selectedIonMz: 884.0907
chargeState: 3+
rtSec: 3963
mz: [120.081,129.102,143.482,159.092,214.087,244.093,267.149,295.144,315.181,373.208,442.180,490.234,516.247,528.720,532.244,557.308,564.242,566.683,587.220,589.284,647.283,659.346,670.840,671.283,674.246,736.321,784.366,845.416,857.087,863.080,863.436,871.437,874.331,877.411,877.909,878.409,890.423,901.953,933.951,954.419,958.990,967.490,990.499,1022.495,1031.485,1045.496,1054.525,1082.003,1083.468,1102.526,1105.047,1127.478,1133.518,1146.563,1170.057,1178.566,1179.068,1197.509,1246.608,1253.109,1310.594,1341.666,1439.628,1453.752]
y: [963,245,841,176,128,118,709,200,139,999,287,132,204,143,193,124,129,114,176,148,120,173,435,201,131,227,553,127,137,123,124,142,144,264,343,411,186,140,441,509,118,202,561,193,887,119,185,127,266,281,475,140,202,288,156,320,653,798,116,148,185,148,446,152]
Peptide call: FFM[Oxidation]TQIIWKEINEAFM[Oxidation]TDPEK
Estimated confidence: high
Mods: oxidation on M3 and oxidation on M16; Backbone bonds with an ion: 14 of 20; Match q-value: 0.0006; Taxon: Caenorhabditis elegans; Order not fixed by the main ion series: W8-K9, A14-F15, T17-D18, P19-K21
Fragment ions: 120.08 [immonium F] | 129.10 [y1-H2O] | 159.09 [immonium W] | 244.09 [int NE] | 267.15 [a2] | 295.14 [b2] | 315.18 [int WK] | 373.21 [y3] | 442.18 [b3] | 490.23 [int M[Oxidation]TQI] | 557.31 [int IWKE] | 589.28 [y5] | 647.28 [y11-NH3^2] | 670.84 [b10^2] | 671.28 [b5] | 736.32 [y6] | 784.37 [b6] | 845.42 [y14-CH4SO^2] | 877.41 [y14^2] | 877.91 [y14^2 M+1] | 878.41 [prec-NH3^3] | 890.42 [y8-CH4SO] | 901.95 [y15-CH4SO^2] | 933.95 [y15^2] | 954.42 [y8] | 990.50 [y16^2] | 1022.50 [b16-H2O^2] | 1031.49 [b16^2] | 1054.53 [y17^2] | 1083.47 [y9] | 1105.05 [y18^2] | 1133.52 [y10-CH4SO] | 1146.56 [y19-CH4SO^2] | 1170.06 [y19-NH3^2] | 1178.57 [y19^2] | 1179.07 [b19-H2O^2] | 1197.51 [y10] | 1310.59 [y11] | 1439.63 [y12] | 1453.75 [b11]

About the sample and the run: Sample: Caenorhabditis elegans. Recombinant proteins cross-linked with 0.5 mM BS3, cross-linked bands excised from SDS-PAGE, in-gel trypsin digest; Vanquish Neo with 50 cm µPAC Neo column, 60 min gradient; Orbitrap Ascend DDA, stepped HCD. The peptides result from digestion with trypsin. The peptides were measured on Orbitrap Ascend.